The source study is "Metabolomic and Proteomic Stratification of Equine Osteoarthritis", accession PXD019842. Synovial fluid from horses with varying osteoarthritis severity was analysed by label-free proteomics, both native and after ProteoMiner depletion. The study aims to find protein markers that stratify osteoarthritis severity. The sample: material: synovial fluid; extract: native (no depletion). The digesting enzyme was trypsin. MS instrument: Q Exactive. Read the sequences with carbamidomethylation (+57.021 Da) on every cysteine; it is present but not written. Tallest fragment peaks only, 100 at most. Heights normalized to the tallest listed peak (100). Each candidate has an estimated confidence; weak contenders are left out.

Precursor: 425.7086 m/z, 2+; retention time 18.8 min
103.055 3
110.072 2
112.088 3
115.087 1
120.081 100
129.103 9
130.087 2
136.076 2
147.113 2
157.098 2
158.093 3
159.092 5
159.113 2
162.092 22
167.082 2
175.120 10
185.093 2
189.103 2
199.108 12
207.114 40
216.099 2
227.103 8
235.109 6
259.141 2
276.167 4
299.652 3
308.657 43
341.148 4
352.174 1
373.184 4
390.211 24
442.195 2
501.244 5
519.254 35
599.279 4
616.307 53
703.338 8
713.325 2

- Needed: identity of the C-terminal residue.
  Arginine, written R.

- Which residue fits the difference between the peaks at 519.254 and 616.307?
  Subtraction gives 97.053, which matches the residue mass of proline (P) (97.053).

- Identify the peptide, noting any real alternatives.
  FSPENTR
Assignment confidence: very high
Competing matches: none in contention

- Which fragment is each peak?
  112.088 (immonium R-NH3), 120.081 (immonium F), 157.098 (int SP-CO), 158.093 (y1-NH3), 167.082 (int SP-H2O), 175.120 (y1), 185.093 (int SP), 199.108 (int PE-CO), 207.114 (a2), 216.099 (int NT), 227.103 (int PE), 235.109 (b2), 259.141 (y2-NH3), 276.167 (y2), 299.652 (y5-H2O^2+), 308.657 (y5^2+), 341.148 (int PEN), 352.174 (y6^2+), 373.184 (y3-NH3), 390.211 (y3), 442.195 (int PENT), 501.244 (y4-H2O), 519.254 (y4), 599.279 (y5-NH3), 616.307 (y5), 703.338 (y6)

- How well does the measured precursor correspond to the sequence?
  A theoretical m/z of 425.7063 puts the error at +5.4 ppm.

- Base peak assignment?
  The m/z 120.081 peak is immonium F, meaning the immonium ion of phenylalanine.

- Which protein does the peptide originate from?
  Antithrombin-III (SERPINC1, P41361, Bos taurus), residues 262 to 268 (other genes whose proteins hold it: 1).